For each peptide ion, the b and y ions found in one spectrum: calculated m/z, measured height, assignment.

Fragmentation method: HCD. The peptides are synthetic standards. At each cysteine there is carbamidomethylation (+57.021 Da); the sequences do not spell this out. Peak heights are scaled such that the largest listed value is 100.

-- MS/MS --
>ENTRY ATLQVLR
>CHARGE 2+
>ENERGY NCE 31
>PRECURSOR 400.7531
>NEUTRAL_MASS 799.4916
Ion m/z;Relative [%];assignment
173.092;20;b2
175.119;47;y1
288.203;19;y2
314.711;5;y5++
387.271;59;y3
515.330;100;y4
628.414;89;y5
729.462;10;y6

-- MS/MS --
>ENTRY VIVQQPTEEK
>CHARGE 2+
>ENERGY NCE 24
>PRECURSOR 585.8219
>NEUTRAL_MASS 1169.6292
Ion m/z;Relative [%];assignment
147.113;2;y1
213.160;62;b2
276.155;4;y2
302.153;1;y5++
312.228;13;b3
405.198;2;y3
430.211;7;y7++
440.287;6;b4
479.746;39;y8++
506.246;1;y4
536.288;9;y9++
568.345;9;b5
603.298;43;y5
731.357;27;y6
766.446;1;b7
859.416;41;y7
895.488;1;b8
958.484;100;y8
1024.531;1;b9
1071.568;5;y9

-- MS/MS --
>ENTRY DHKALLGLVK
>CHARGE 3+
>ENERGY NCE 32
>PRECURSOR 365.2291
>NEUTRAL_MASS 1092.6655
Ion m/z;Relative [%];assignment
147.113;66;y1
180.136;2;y3++
191.098;1;b3++
208.647;1;y4++
226.616;1;b4++
246.181;69;y2
253.093;67;b2
265.189;3;y5++
283.158;7;b5++
339.700;2;b6++
359.265;11;y3
368.211;2;b7++
381.188;18;b3
416.287;100;y4
421.297;1;y8++
424.753;1;b8++
452.225;50;b4
489.827;1;y9++
529.371;23;y5
565.309;19;b5
642.455;2;y6
678.393;2;b6
713.492;2;y7
735.415;9;b7
841.587;1;y8
848.499;3;b8

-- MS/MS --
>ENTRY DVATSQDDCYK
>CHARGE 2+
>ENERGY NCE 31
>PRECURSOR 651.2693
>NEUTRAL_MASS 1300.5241
Ion m/z;Relative [%];assignment
147.113;14;y1
215.103;100;b2
286.140;36;b3
310.176;7;y2
387.187;12;b4
458.179;5;y7++
470.207;18;y3
508.703;5;y8++
544.222;5;y9++
585.234;16;y4
700.261;29;y5
828.319;21;y6
915.351;77;y7
1016.399;72;y8
1087.436;72;y9

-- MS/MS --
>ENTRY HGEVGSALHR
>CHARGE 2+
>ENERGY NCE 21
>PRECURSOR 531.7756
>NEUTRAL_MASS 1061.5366
Ion m/z;Relative [%];assignment
195.088;52;b2
324.130;71;b3
423.199;75;b4
640.353;93;y6
739.421;75;y7
868.464;100;y8
888.432;56;b9
925.485;79;y9

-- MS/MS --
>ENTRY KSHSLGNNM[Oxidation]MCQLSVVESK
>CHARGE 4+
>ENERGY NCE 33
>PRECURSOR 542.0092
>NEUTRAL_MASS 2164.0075
Ion m/z;Relative [%];assignment
147.113;59;y1
216.134;26;b2
234.145;98;y2
329.156;9;b9+++
362.690;5;b7++
363.187;32;y3
419.712;42;b8++
440.225;7;b4
462.256;53;y4
493.230;81;b9++
558.750;29;b10++
561.324;35;y5
638.765;21;b11++
648.356;100;y6
702.794;23;b12++
761.440;26;y7
1116.492;7;b10

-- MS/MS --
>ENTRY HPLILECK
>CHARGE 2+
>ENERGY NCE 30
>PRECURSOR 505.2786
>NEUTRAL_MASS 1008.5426
Ion m/z;Relative [%];assignment
147.113;19;y1
235.119;59;b2
307.143;64;y2
348.203;5;b3
352.211;2;b6++
432.226;1;b7++
436.186;9;y3
436.749;100;y7++
461.287;5;b4
549.270;20;y4
662.354;28;y5
703.414;19;b6
775.438;30;y6
863.444;7;b7
872.491;71;y7

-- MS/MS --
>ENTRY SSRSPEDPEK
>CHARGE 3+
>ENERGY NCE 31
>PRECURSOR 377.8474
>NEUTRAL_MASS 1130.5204
Ion m/z;Relative [%];assignment
147.113;27;y1
175.071;5;b2
187.108;16;y3++
209.606;6;b4++
258.132;20;b5++
276.155;13;y2
322.654;3;b6++
331.172;20;b3
373.208;100;y3
380.167;3;b7++
418.204;48;b4
479.235;3;y8++
488.235;16;y4
522.751;9;y9++
617.278;7;y5
644.300;12;b6
759.327;10;b7

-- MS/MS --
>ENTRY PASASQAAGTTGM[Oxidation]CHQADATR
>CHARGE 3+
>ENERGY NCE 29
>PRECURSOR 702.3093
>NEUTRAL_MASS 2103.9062
Ion m/z;Relative [%];assignment
169.097;75;b2
256.129;32;b3
327.166;22;b4
347.204;40;y3
613.294;23;b7
632.264;21;y11++
661.326;28;y6
711.298;63;y13++
746.817;66;y14++
782.336;41;y15++
846.365;24;y16++
889.881;97;y17++
925.399;40;y18++
968.915;100;y19++
1004.434;35;y20++

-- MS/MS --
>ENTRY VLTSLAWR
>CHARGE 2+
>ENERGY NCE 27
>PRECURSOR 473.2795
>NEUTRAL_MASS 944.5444
Ion m/z;Relative [%];assignment
175.119;3;y1
213.160;27;b2
273.163;1;y4++
314.207;4;b3
316.679;1;y5++
361.198;3;y2
367.203;2;y6++
401.239;1;b4
423.745;1;y7++
432.235;12;y3
514.324;1;b5
545.319;9;y4
632.352;21;y5
733.399;100;y6
846.483;10;y7

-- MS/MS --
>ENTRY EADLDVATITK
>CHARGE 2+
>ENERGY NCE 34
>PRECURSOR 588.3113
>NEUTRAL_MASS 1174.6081
Ion m/z;Relative [%];assignment
147.113;15;y1
201.087;12;b2
248.160;58;y2
316.114;18;b3
361.245;25;y3
429.198;1;b4
462.292;36;y4
533.329;64;y5
544.225;2;b5
632.398;57;y6
643.293;1;b6
747.425;100;y7
860.509;20;y8
975.536;28;y9
1046.573;4;y10